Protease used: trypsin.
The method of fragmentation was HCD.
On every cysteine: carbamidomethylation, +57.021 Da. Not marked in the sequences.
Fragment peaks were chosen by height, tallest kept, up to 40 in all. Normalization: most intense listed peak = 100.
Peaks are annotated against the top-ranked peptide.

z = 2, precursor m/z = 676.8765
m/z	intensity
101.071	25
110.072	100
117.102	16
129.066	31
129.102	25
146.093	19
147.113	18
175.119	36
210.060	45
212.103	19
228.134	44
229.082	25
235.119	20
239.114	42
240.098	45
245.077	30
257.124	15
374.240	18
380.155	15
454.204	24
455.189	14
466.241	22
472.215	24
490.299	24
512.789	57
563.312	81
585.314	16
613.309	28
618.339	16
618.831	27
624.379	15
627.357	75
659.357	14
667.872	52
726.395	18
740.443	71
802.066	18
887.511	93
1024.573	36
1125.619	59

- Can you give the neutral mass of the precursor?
  By the relation M = (m/z − 1.00728) × 2, M is 1351.738 Da.

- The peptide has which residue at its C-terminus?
  R (arginine).

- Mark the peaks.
  immonium Q at 101.071 | immonium H at 110.072 | y1 at 175.119 | b2 at 228.134 | TH internal at 239.114 | b4 at 466.241 | y4 at 490.299 | y8²⁺ at 512.789 | y9²⁺ at 563.312 | a5 at 585.314 | b5 at 613.309 | y10-H2O²⁺ at 618.339 | y10-NH3²⁺ at 618.831 | y5 at 627.357 | precursor-H2O²⁺ at 667.872 | b6 at 726.395 | y6 at 740.443 | y7 at 887.511 | y8 at 1024.573 | y9 at 1125.619

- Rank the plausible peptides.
  VQTHFIHTLTR, probability 0.99

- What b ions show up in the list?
  b2, b4, b5 and b6.

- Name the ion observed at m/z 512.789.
  The annotation at m/z 512.789 is y8²⁺, which stands for the last 8 residues (HFIHTLTR), charge 2+.

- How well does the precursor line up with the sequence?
  Calculation gives m/z 676.8753, hence an error of +1.8 ppm.